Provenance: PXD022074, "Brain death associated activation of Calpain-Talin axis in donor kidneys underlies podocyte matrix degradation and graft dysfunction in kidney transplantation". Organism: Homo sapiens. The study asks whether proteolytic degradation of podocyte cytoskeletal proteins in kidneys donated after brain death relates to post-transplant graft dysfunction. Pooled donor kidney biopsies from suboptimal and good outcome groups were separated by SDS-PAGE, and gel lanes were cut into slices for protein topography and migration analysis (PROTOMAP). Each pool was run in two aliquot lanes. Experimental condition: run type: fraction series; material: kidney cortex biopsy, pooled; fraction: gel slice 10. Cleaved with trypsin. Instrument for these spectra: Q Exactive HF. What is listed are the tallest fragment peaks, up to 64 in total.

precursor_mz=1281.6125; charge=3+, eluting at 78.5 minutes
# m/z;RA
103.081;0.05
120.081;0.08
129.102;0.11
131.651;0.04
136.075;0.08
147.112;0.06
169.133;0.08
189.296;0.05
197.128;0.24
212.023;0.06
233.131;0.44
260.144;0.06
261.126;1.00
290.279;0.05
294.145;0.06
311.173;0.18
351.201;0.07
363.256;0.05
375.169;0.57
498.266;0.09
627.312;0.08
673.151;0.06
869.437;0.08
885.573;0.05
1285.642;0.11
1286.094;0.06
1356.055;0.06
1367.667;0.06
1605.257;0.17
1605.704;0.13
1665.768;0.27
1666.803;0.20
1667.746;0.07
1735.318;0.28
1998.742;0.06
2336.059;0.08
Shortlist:
#1 M[+15.9949]LNPYYNQAYFLLEEGSKPEEVDQVLEEFGFK | 0.90
PTMs: oxidation on M1; Formula: C177H256N38O56S; Calculated mass: 3841.8073 Da; Explained intensity: 59%; Backbone bonds with an ion: 7 of 31; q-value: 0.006; Stretches of unproven order: M1-L2, P4-V25, L26-E27, G30-F31
Interpreted peaks:
120.08  F immonium
129.10  y1-H2O
136.08  Y immonium
147.11  y1
197.13  b2-CH4SO
233.13  a2
261.13  b2
311.17  b3-CH4SO
351.20  y3
375.17  b3
498.27  y4
627.31  y5
869.44  y7